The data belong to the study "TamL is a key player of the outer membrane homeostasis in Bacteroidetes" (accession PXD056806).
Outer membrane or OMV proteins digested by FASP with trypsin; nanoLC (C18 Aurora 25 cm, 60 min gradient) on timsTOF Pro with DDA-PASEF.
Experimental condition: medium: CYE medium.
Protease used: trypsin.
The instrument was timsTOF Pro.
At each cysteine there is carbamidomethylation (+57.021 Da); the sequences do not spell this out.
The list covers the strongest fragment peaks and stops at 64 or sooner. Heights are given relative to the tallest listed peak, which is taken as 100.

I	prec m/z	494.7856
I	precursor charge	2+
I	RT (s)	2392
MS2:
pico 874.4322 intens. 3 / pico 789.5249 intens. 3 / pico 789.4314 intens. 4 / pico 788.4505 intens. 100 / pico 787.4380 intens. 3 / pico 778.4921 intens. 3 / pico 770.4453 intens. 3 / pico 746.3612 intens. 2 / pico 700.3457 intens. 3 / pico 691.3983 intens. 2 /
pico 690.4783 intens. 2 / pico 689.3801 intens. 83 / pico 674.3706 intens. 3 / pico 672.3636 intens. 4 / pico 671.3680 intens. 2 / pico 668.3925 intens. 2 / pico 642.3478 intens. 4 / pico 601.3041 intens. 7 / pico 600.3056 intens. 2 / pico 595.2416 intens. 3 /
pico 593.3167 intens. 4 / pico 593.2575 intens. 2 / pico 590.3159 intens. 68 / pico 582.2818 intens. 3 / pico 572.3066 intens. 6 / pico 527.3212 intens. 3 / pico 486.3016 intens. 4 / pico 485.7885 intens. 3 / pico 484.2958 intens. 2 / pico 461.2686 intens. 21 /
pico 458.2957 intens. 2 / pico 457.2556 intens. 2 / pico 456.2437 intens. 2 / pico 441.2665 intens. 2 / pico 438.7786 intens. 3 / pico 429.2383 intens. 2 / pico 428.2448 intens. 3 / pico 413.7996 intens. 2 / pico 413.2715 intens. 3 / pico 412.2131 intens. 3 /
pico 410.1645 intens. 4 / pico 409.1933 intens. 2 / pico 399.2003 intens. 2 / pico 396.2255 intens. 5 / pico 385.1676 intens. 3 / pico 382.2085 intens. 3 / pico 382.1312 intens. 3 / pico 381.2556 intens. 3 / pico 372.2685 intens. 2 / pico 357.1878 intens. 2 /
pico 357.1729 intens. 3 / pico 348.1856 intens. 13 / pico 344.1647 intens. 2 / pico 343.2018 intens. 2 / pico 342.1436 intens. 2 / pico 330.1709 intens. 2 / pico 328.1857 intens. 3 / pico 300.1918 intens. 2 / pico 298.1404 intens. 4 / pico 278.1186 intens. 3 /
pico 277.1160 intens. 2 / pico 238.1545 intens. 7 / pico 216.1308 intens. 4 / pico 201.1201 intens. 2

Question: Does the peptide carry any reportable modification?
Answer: No, there is none to report.

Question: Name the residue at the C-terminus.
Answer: K, lysine.

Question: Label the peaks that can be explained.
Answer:
348.19	y(3)
461.27	y(4)
590.32	y(5)
689.38	y(6)
788.45	y(7)
201.12	b(2)
300.19	b(3)
216.13	y(2)-H2O
330.17	y(3)-H2O
572.31	y(5)-H2O
671.37	y(6)-H2O
672.36	y(6)-NH3
770.45	y(7)-H2O
381.26	b(4)-H2O
485.79	precursor-H2O(2+)
328.19	int VVE
357.17	int ELN
441.27	int IVVE
456.24	int VELN

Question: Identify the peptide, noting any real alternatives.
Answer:
1) SIVVELNSK (0.99)

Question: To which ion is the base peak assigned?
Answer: m/z 788.4505 is assigned as y(7), that is, the last 7 residues (VVELNSK), charge 1+.